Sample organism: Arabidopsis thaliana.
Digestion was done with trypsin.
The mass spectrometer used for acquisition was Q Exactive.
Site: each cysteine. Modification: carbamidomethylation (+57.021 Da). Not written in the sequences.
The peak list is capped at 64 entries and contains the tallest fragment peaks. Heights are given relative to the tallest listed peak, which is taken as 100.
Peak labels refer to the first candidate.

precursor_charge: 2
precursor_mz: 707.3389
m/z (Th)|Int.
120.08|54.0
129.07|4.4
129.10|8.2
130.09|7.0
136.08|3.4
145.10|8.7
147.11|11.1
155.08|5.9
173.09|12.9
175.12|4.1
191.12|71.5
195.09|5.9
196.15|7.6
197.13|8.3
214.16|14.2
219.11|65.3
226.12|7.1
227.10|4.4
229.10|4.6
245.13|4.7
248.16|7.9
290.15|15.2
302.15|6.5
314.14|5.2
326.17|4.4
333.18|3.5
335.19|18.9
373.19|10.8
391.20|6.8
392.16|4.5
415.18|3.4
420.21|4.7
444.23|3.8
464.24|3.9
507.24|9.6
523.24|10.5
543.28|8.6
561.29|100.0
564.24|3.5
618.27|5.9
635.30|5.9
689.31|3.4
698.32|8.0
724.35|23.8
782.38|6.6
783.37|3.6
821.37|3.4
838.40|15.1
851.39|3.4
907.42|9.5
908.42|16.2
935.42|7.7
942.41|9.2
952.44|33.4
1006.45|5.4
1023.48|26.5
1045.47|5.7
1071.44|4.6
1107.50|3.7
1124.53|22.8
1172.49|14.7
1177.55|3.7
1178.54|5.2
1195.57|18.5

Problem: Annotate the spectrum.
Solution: 147.11 = y1, 248.16 = y2, 335.19 = y3, 464.24 = y4, 561.29 = y5, 724.35 = y6, 838.40 = y7, 952.44 = y8, 1023.48 = y9, 1124.53 = y10, 1195.57 = y11, 219.11 = b2, 290.15 = b3, 391.20 = b4, 129.10 = y1-H2O, 130.09 = y1-NH3, 543.28 = y5-H2O, 821.37 = y7-NH3, 935.42 = y8-NH3, 1006.45 = y9-NH3, 1107.50 = y10-NH3, 1177.55 = y11-H2O, 1178.54 = y11-NH3, 373.19 = b4-H2O, 444.23 = b5-H2O, 191.12 = a2, 145.10 = AT-CO internal, 155.08 = AT-H2O internal, 173.09 = AT internal, 227.10 = PE internal, 229.10 = NN internal, 314.14 = PES internal, 392.16 = NNY internal, 415.18 = PEST internal, 120.08 = imm(F), 136.08 = imm(Y)

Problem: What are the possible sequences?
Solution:
1) AFATANNYPESTK (99%)

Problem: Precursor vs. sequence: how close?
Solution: m/z (calc) = 707.3359; error = +4.3 ppm.